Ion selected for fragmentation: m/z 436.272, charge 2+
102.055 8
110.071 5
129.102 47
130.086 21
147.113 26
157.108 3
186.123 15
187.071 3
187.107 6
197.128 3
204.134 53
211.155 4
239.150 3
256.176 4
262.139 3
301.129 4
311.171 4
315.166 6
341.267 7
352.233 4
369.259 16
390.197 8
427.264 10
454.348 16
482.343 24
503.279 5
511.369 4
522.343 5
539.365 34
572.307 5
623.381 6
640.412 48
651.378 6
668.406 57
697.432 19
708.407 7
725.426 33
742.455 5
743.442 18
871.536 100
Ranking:
1. RVILGEGK (0.99)
Modifications: none
Elemental formula: C38H70N12O11
Calculated monoisotopic mass: 870.5287 Da
Share of listed intensity explained: 91%
Cleavages seen: 6 of 7
Annotated peaks: 147.113 y1+, 204.134 y2+, 390.197 y4+, 503.279 y5+, 256.176 b2+, 369.259 b3+, 482.343 b4+, 539.365 b5+, 668.406 b6+, 725.426 b7+, 129.102 y1-H2O+, 130.086 y1-NH3+, 186.123 y2-H2O+, 187.107 y2-NH3+, 315.166 y3-H2O+, 239.150 b2-NH3+, 352.233 b3-NH3+, 522.343 b5-NH3+, 651.378 b6-NH3+, 708.407 b7-NH3+, 341.267 a3+, 454.348 a4+, 511.369 a5+, 640.412 a6+, 697.432 a7+, 427.264 precursor-H2O++, 871.536 precursor+, 187.071 internal-GE, 102.055 immonium E

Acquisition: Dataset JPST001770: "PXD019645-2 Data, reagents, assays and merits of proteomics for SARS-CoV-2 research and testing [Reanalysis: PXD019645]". The protein sample was treated with trypsin for digestion. Acquisition was done on Orbitrap Fusion Lumos.